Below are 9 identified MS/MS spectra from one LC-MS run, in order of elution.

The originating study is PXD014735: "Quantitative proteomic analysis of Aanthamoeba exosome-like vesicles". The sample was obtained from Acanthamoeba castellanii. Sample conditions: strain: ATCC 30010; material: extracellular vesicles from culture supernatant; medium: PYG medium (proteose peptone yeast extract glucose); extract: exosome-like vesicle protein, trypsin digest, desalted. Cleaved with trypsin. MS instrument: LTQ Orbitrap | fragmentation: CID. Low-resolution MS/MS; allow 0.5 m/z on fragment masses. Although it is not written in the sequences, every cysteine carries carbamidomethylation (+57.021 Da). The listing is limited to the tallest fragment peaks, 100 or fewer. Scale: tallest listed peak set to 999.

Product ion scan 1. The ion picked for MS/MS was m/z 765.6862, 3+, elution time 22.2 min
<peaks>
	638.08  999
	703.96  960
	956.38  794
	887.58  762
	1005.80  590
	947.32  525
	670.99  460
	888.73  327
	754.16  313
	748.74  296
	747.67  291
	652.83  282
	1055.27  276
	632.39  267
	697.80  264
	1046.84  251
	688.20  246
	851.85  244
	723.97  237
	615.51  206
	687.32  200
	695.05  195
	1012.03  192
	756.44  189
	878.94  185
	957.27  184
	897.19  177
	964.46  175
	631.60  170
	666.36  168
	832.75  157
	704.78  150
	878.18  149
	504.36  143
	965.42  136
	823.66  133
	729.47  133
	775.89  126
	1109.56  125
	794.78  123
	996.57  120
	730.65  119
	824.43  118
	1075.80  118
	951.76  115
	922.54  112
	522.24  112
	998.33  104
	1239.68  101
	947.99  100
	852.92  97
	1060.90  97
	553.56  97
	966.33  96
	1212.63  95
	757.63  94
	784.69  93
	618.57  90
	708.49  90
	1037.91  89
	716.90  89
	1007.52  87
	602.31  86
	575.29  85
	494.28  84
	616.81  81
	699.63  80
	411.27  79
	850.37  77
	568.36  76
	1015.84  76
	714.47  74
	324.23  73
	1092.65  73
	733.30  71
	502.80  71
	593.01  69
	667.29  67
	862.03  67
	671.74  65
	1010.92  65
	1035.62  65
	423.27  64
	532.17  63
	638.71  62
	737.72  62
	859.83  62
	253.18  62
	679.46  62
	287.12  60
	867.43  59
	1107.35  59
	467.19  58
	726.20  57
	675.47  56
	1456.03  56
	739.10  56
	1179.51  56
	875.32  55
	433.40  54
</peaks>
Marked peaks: 433.40: y5 | 494.28: a5 | 504.36: y6 | 522.24: b5 | 568.36: y18(3+) | 575.29: b6-H2O | 602.31: b12(2+) | 632.39: y7 | 638.08: y20(3+) | 666.36: b14(2+) | 670.99: y21(3+) | 687.32: y15(2+) | 695.05: b15(2+) | 703.96: y22(3+) | 708.49: b7 | 794.78: y17(2+) | 832.75: b17(2+) | 851.85: y18(2+) | 887.58: y19(2+) | 922.54: b9 | 956.38: y20(2+) | 964.46: y10 | 965.42: y10 M+1 | 1005.80: y21(2+) | 1010.92: b21(2+) | 1035.62: y11 | 1055.27: y22(2+) | 1092.65: y12 | 1179.51: y13
Shortlist: {"SVVVHADVDHGSGAGCDQAGTAGK": "firm, 99%"}
Formula: C92H147N31O36S
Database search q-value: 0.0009
Protein match: Superoxide dismutase [cu-zn], putative (ACA1_019360, L8HHC8)
Protein's organism: Acanthamoeba castellanii
Precursor neutral mass: 2294.037 Da

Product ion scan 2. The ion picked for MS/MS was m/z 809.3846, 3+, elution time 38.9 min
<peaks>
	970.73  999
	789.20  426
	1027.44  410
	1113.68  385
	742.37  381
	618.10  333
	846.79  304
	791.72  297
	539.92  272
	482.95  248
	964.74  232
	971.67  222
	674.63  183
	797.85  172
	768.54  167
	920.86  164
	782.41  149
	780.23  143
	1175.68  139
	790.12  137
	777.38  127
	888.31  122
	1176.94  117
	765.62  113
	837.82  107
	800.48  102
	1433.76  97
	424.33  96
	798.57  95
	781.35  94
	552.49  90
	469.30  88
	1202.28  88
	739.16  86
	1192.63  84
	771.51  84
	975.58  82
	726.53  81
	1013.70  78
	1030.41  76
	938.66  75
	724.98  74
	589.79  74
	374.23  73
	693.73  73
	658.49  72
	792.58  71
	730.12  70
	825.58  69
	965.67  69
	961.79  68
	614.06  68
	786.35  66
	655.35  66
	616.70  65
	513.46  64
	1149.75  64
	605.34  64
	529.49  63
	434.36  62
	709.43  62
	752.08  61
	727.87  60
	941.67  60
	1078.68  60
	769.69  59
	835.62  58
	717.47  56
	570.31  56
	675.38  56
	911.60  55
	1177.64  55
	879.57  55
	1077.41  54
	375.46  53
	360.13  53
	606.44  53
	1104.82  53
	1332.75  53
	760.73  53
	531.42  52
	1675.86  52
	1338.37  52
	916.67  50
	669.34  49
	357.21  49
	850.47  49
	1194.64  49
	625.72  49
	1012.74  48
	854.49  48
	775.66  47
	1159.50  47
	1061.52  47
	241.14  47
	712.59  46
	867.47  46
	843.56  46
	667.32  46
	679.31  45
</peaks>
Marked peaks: 241.14: b3-H2O | 357.21: b4-NH3 | 374.23: b4 | 434.36: y8(2+) | 469.30: b5-H2O | 482.95: y9(2+) | 539.92: y10(2+) | 570.31: b6-H2O | 618.10: y12(2+) | 655.35: y6 | 674.63: y13(2+) | 742.37: y21(3+) | 768.54: y7 | 769.69: y7 M+1 | 771.51: b15-H2O(2+) | 780.23: y15-H2O(2+) or b15(2+) | 789.20: y15(2+) | 837.82: y16-H2O(2+) | 846.79: y16(2+) | 850.47: b8 | 867.47: y8 | 964.74: y9 | 965.67: y9 M+1 | 970.73: y18(2+) | 1027.44: y19(2+) | 1078.68: y10 | 1177.64: y11 | 1192.63: b11
Shortlist: {"SNGDITM[Oxidation]DTQLGVNPVIDNHGGR": "firm, 99%"}
Formula: C98H160N32O38S
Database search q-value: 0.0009
Protein match: Uncharacterized protein (ACA1_023990, L8GI20)
Protein's organism: Acanthamoeba castellanii
Precursor neutral mass: 2425.132 Da

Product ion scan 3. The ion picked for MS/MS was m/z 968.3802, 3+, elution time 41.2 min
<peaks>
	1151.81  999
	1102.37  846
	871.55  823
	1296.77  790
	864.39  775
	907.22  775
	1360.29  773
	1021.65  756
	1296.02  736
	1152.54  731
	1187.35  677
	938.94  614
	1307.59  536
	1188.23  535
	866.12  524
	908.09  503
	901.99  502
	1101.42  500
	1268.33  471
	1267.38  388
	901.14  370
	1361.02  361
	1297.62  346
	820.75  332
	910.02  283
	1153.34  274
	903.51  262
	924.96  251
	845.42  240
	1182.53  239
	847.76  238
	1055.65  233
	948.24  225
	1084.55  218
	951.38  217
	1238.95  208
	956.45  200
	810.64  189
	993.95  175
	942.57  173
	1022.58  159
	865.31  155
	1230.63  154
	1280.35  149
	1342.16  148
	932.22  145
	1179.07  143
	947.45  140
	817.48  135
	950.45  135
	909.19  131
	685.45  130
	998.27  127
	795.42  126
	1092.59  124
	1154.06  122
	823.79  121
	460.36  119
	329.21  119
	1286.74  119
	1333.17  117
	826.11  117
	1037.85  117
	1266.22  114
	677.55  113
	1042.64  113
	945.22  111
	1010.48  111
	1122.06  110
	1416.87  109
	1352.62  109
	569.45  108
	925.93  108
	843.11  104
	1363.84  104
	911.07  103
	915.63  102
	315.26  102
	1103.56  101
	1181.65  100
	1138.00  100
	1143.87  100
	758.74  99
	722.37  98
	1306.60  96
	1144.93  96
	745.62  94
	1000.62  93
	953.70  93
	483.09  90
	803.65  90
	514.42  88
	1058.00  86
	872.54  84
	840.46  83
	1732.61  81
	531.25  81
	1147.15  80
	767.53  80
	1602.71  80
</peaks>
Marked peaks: 531.25: b5 | 745.62: y12(2+) | 767.53: b13-H2O(2+) | 845.42: b8-H2O or y20(3+) | 864.39: y21(3+) | 871.55: b22(3+) | 901.14: y7 or y22-H2O(3+) | 907.22: y22(3+) | 924.96: b15(2+) | 947.45: y15(2+) | 953.70: b16(2+) | 998.27: y8 | 1010.48: b9 | 1055.65: y9 | 1151.81: y18(2+) | 1181.65: b20(2+) | 1187.35: y19(2+) | 1267.38: y20(2+) | 1306.60: b22(2+) | 1352.62: y11 | 1360.29: y22(2+) | 1416.87: y23(2+)
Shortlist: {"ALEGCATCFCEDHCHGPCQALHLC": "firm, 99%"}
Formula: C116H175N37O39S6
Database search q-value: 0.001
Precursor neutral mass: 2902.119 Da

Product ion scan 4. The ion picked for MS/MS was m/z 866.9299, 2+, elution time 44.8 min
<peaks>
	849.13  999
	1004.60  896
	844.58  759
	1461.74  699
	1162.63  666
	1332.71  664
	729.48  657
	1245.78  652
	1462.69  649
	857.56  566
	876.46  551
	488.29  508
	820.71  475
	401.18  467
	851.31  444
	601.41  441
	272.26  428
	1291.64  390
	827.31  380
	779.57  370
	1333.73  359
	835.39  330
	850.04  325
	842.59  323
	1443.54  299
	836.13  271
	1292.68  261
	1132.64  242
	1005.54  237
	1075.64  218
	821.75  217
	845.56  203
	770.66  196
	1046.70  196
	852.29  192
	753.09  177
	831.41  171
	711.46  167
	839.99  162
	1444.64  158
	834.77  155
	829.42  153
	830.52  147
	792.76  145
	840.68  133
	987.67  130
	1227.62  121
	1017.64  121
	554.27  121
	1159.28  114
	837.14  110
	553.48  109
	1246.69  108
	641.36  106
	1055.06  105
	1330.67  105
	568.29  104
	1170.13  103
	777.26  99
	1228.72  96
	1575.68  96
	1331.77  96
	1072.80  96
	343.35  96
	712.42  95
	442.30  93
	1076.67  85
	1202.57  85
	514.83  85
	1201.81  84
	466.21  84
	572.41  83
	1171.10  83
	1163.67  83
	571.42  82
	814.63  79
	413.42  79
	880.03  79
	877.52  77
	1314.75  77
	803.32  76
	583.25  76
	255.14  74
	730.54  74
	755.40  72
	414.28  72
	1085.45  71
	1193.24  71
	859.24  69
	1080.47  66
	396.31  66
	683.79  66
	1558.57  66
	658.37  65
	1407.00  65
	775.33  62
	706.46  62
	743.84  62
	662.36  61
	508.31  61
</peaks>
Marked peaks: 255.14: y2-NH3 | 272.26: y2 | 343.35: b3 | 401.18: y3 | 442.30: b4 | 488.29: y4 | 554.27: b5-NH3 | 571.42: b5 | 601.41: y5 | 641.36: b6-NH3 | 658.37: b6 | 711.46: y6-H2O or b7-H2O | 729.48: y6 | 730.54: y6 M+1 | 753.09: y13(2+) | 857.56: b8 | 876.46: y7 | 877.52: y7 M+1 | 1004.60: y8 | 1005.54: y8 M+1 | 1075.64: y9 | 1076.67: y9 M+1 | 1132.64: b10 | 1162.63: y10 | 1163.67: y10 M+1 | 1227.62: b11-H2O | 1228.72: b11-H2O M+1 | 1245.78: b11 | 1246.69: b11 M+1 | 1291.64: y11 | 1292.68: y11 M+1 | 1314.75: b12-H2O | 1332.71: b12 | 1333.73: b12 M+1 | 1461.74: b13 | 1462.69: b13 M+1
Shortlist: {"DLNVESAQFQLSEPR": "firm, 99%"}
Formula: C74H117N21O27
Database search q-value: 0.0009
Protein match: Uncharacterized protein (ACA1_108230, L8GF26)
Protein's organism: Acanthamoeba castellanii
Precursor neutral mass: 1731.845 Da

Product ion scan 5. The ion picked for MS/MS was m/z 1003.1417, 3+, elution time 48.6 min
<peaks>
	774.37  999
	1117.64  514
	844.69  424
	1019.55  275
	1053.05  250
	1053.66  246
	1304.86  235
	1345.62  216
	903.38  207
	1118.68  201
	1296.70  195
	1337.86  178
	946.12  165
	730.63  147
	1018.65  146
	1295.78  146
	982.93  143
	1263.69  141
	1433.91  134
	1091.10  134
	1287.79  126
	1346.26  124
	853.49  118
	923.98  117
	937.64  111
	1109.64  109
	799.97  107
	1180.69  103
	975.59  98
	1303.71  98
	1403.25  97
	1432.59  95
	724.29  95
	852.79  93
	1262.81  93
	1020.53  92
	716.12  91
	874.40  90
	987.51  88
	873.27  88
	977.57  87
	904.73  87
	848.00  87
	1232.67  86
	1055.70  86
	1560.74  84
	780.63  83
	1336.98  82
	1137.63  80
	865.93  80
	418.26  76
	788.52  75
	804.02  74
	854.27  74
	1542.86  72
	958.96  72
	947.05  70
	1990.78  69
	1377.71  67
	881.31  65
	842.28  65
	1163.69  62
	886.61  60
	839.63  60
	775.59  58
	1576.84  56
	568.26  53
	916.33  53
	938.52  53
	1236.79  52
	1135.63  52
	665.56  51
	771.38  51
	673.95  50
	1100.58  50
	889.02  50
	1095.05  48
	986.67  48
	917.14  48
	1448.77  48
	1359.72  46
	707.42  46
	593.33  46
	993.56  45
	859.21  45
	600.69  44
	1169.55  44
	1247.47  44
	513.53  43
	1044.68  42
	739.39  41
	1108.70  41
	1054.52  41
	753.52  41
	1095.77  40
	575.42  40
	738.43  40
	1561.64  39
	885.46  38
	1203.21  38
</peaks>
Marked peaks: 418.26: y4 | 575.42: b6-H2O | 593.33: b6 | 724.29: b14(2+) | 774.37: y7 | 788.52: b16(2+) | 852.79: b17(2+) | 873.27: y16(2+) | 885.46: y8-H2O | 903.38: y8 | 946.12: b18(2+) | 986.67: b19-H2O(2+) | 1018.65: y9 | 1053.05: b20(2+) | 1100.58: y10-NH3 | 1108.70: b21-H2O(2+) | 1117.64: y10 or b21(2+) | 1135.63: a11 | 1163.69: b11 | 1262.81: b12 | 1295.78: b24(2+) | 1303.71: y11 | 1345.62: b25(2+) | 1359.72: b13-NH3 | 1432.59: y12 | 1560.74: y14 | 1561.64: y14 M+1
Shortlist: {"VTSHPAVQDDLVNAGAEWVDEPCVVDGK": "good, 90%"}
Formula: C129H199N35O46S
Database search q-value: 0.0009
Protein match: Intracellular protease, PfpI family protein (ACA1_337990, L8GCZ7)
Protein's organism: Acanthamoeba castellanii
Precursor neutral mass: 3006.403 Da

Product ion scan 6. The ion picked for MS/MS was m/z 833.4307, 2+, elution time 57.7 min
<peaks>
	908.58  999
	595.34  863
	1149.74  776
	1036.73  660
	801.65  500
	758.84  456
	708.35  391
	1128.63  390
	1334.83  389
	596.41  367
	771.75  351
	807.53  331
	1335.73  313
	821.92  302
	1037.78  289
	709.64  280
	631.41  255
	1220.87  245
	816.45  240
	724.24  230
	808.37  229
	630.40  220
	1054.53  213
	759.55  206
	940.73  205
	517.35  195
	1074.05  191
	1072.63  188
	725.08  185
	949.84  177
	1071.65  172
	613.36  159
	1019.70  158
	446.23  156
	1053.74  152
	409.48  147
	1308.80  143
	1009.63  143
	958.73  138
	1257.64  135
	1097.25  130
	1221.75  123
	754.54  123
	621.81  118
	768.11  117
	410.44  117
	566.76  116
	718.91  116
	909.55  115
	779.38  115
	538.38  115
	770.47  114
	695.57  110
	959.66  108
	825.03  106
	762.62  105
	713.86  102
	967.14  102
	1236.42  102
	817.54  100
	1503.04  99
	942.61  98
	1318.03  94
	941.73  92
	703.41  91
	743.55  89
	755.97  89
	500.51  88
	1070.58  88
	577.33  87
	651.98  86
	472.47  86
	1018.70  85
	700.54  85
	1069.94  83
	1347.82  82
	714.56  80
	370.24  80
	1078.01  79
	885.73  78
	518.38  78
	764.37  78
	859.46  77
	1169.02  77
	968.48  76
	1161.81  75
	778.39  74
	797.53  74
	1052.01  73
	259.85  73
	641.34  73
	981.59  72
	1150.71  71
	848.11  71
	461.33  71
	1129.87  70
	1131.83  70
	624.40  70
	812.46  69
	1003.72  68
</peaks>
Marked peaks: 446.23: b4 | 517.35: b5 | 518.38: b5 M+1 | 538.38: y4 | 577.33: y5-H2O | 595.34: y5 | 596.41: y5 M+1 | 613.36: b6-NH3 | 630.40: b6 | 708.35: y6 | 807.53: y7 | 859.46: b8 | 908.58: y8 | 909.55: y8 M+1 | 958.73: b9 | 1036.73: y9 | 1037.78: y9 M+1 | 1053.74: b10-H2O | 1071.65: b10 | 1128.63: b11 | 1131.83: y10-H2O | 1149.74: y10 | 1150.71: y10 M+1 | 1220.87: y11 | 1221.75: y11 M+1 | 1257.64: b12 | 1334.83: y12 | 1335.73: y12 M+1
Shortlist: {"M[Oxidation]AINALQTVLGEDFK": "firm, 99%"}
Formula: C73H120N18O24S
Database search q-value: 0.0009
Protein match: Proteasome subunit alpha type (ACA1_260270, L8GG17)
Protein's organism: Acanthamoeba castellanii
Precursor neutral mass: 1664.847 Da

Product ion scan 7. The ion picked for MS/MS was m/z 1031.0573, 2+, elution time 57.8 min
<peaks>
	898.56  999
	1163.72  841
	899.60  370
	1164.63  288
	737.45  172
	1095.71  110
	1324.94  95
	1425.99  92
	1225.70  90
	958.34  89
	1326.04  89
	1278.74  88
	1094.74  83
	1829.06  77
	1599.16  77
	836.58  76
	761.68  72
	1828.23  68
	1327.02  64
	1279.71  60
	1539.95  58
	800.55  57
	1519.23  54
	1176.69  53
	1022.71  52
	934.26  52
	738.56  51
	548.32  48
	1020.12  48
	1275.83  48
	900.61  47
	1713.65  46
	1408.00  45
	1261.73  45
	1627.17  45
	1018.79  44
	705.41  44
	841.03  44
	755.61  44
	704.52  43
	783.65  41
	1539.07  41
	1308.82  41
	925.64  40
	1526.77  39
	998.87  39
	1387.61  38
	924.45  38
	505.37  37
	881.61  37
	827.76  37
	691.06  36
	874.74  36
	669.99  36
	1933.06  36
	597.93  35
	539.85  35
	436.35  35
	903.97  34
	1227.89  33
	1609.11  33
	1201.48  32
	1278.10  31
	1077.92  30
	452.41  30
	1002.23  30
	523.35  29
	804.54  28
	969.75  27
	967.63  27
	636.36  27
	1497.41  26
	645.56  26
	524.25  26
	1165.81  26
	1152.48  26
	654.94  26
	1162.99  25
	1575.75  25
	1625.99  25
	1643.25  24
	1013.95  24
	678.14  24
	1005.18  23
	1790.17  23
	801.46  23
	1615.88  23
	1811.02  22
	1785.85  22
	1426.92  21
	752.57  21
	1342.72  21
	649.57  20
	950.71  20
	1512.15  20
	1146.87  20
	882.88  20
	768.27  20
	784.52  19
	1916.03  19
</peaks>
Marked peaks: 436.35: y4 | 452.41: b4 | 505.37: y5-H2O | 523.35: y5 | 636.36: y6 | 737.45: y7 | 738.56: y7 M+1 | 755.61: a7 | 783.65: b7 | 784.52: b7 M+1 | 836.58: y8 | 881.61: b8-NH3 | 898.56: b8 | 899.60: b8 M+1 | 958.34: b18(2+) | 1094.74: b10 | 1163.72: y11 | 1164.63: y11 M+1 | 1225.70: b11 | 1261.73: y12-NH3 | 1278.74: y12 | 1279.71: y12 M+1 | 1324.94: b12 | 1326.04: b12 M+1 | 1408.00: b13-H2O | 1425.99: b13 | 1426.92: b13 M+1 | 1539.07: b14 | 1609.11: b15-NH3 | 1625.99: b15 | 1811.02: b17-NH3 | 1828.23: b17 | 1829.06: b17 M+1
Shortlist: {"RVPVFALDPVMVTISSDSK": "firm, 99%"}
Formula: C92H153N23O28S
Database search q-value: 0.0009
Protein match: Leucine-binding protein domain-containing protein (ACA1_109120, L8GCL7)
Protein's organism: Acanthamoeba castellanii
Precursor neutral mass: 2060.100 Da

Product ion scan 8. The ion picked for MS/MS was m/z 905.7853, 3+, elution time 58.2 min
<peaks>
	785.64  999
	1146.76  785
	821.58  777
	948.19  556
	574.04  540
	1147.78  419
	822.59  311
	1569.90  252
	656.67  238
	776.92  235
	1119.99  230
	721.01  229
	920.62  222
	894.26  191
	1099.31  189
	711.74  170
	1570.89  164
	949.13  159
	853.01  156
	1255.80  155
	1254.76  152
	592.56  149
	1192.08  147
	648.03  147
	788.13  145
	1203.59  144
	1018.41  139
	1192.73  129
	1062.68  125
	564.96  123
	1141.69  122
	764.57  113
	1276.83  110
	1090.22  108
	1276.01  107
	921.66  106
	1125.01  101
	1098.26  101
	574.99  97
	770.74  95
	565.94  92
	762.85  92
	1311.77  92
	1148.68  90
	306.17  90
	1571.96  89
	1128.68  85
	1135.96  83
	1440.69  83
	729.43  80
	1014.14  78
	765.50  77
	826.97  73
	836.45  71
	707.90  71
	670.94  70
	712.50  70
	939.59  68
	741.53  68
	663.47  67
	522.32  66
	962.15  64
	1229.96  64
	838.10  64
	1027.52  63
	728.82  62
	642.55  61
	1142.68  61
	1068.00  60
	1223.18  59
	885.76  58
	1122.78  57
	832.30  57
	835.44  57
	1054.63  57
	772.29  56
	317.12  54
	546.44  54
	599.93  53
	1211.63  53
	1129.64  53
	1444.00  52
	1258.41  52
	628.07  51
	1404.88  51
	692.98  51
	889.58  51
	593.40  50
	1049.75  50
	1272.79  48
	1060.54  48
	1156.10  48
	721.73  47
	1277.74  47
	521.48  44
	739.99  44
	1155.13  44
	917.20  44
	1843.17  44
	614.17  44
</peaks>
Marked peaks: 521.48: y4 | 574.04: y11(2+) | 592.56: y5 | 593.40: y5 M+1 | 628.07: b10(2+) | 656.67: b11(2+) | 663.47: y6 | 721.01: b12(2+) | 764.57: y7 | 785.64: b13(2+) | 788.13: y15(2+) | 821.58: y8 | 822.59: y8 M+1 | 889.58: b15-H2O(2+) | 920.62: y9 | 921.66: y9 M+1 | 948.19: b16(2+) | 1014.14: y19(2+) | 1049.75: y10 | 1062.68: b19(2+) | 1098.26: b20(2+) | 1128.68: y11-H2O | 1129.64: y11-H2O M+1 | 1141.69: b9 | 1142.68: b9 M+1 | 1146.76: y11 | 1147.78: y11 M+1 | 1155.13: b21(2+) | 1192.08: y22(2+) | 1211.63: b22(2+) | 1254.76: b10 | 1311.77: b11 | 1404.88: y13 | 1440.69: b12 | 1569.90: b13 | 1570.89: b13 M+1
Shortlist: {"WFLNQHSVELGEEPEVGTAANLFK": "firm, 99%"}
Formula: C124H183N31O38
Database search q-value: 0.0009
Protein match: Proteasome subunit beta (ACA1_069610, L8HG01)
Protein's organism: Acanthamoeba castellanii
Precursor neutral mass: 2714.334 Da

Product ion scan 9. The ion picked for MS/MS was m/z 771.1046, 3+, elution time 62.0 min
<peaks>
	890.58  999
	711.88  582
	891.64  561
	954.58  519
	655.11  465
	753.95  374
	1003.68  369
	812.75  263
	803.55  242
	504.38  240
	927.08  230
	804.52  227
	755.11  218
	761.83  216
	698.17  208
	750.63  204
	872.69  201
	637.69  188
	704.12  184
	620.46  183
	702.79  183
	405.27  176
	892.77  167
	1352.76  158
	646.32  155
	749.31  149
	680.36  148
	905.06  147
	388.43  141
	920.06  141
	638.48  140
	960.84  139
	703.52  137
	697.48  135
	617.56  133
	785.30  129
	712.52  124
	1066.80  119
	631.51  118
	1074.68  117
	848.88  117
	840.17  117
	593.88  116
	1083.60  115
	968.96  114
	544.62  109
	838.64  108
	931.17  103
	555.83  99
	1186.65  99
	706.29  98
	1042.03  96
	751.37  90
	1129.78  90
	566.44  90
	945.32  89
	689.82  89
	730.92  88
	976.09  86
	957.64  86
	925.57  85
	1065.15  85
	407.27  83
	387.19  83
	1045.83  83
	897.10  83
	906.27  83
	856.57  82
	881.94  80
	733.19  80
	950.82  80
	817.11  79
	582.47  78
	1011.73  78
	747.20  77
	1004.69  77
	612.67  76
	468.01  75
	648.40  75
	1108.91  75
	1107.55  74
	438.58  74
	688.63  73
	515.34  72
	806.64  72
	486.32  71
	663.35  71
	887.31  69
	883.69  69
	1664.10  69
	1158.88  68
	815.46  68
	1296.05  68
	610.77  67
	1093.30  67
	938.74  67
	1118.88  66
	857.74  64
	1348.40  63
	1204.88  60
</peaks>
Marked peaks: 405.27: y4 | 486.32: y5-H2O | 504.38: y5 | 617.56: y6 | 620.46: b6-NH3 | 655.11: b12(2+) | 688.63: y7 | 711.88: b13(2+) | 733.19: y14(2+) | 750.63: b7 | 803.55: y8 | 812.75: b15(2+) | 890.58: y9 | 891.64: y9 M+1 | 945.32: b18-H2O(2+) | 960.84: b9 | 1003.68: y10 | 1004.69: y10 M+1
Shortlist: {"IAKPLNLPIFSNISDALVNGSK": "firm, 99%"}
Formula: C105H175N27O31
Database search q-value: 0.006
Protein match: tripeptidyl-peptidase II (ACA1_149240, L8HEC6)
Protein's organism: Acanthamoeba castellanii
Precursor neutral mass: 2310.292 Da